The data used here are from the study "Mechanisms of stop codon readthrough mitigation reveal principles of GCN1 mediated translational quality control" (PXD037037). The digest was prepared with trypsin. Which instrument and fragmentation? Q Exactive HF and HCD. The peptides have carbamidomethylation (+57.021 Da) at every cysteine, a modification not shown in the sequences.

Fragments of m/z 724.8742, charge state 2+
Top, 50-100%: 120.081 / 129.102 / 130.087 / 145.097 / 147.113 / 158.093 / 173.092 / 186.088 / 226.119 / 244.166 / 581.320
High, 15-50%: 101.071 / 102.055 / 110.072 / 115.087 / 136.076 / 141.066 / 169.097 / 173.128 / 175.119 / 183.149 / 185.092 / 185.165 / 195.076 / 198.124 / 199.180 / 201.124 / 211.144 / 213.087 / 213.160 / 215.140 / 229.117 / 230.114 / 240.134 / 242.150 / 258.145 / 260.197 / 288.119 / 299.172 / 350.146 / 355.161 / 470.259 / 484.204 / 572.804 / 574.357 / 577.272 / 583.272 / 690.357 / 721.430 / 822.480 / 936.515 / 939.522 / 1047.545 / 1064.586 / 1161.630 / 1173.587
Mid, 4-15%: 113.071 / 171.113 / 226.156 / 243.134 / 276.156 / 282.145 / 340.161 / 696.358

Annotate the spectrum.
147.11 [y1 +K], 260.20 [y2 +L], 574.36 [y5 +SNL], 721.43 [y6 +F], 822.48 [y7 +T], 936.52 [y8 +N], 1064.59 [y9 +Q], 1161.63 [y10 +P], 581.32 [y10++], 173.09 [b2 +TA], 288.12 [b3 +D], 129.10 [y1-H2O], 130.09 [y1-NH3], 1047.55 [y9-NH3], 572.80 [y10-NH3++], 145.10 [a2], 340.16 [internal PQN], 101.07 [imm Q], 120.08 [imm F]

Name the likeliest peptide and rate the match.
TADPQNTFSNLLK
Confidence in the match: firm

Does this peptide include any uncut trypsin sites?
None were missed.